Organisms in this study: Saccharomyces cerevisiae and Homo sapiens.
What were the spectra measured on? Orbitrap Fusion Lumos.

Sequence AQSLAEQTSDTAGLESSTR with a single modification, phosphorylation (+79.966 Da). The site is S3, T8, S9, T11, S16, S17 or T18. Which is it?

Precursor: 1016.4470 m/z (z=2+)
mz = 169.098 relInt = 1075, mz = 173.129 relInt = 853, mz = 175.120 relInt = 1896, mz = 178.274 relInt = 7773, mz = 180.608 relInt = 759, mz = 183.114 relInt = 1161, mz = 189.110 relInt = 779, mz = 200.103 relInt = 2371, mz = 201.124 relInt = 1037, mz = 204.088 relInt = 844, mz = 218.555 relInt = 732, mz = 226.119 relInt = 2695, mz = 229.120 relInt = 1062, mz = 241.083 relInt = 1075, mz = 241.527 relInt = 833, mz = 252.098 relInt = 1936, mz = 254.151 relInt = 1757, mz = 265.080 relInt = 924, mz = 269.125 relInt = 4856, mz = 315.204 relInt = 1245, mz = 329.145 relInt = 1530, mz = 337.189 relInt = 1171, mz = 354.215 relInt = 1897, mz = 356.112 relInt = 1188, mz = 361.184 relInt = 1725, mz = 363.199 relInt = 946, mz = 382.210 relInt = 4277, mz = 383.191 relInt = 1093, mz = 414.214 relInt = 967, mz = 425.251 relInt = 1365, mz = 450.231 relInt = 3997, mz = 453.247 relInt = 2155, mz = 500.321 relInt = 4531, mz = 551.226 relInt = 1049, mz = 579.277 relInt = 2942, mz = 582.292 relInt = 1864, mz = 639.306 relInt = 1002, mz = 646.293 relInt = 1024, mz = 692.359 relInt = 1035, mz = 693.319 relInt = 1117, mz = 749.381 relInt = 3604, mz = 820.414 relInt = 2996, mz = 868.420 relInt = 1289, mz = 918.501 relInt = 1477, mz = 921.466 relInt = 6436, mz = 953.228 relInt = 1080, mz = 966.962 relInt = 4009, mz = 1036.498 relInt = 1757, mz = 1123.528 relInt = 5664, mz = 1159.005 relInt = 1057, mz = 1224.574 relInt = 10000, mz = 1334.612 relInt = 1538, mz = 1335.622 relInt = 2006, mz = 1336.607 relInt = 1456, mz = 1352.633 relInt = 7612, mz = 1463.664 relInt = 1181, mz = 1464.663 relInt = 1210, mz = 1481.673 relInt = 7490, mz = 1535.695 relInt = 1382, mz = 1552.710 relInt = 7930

The modification is located at S3, i.e. AQS(ph)LAEQTSDTAGLESSTR. For y12 at 1224.574, y13 at 1352.633 and y15 at 1552.710, S3 gives a match and placement on T8 gives none. For y12 at 1224.574, y13 at 1352.633 and y15 at 1552.710, S3 gives a match and placement on S9 gives none. The assignment to S3 agrees with y12 at 1224.574, y13 at 1352.633 and y15 at 1552.710, while the assignment to T11 does not.

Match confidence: confident
Peak labels: y1 = 175.12, b2 = 200.10, b3-H3PO4 = 269.13, int. AEQ = 329.15, y3 = 363.20, b4-H3PO4 = 382.21, y4 = 450.23, b5-H3PO4 = 453.25, b5 = 551.23, y5 = 579.28, b6-H3PO4 = 582.29, y6 = 692.36, y7 = 749.38, y8 = 820.41, y9 = 921.47, y10 = 1036.50, y11 = 1123.53, y12 = 1224.57, y13-H2O = 1334.61, y13-H2O isotope = 1335.62, y13-H2O 2nd isotope = 1336.61, y13 = 1352.63, y14-H2O = 1463.66, y14-NH3 = 1464.66, y14 = 1481.67, y15-NH3 = 1535.70, y15 = 1552.71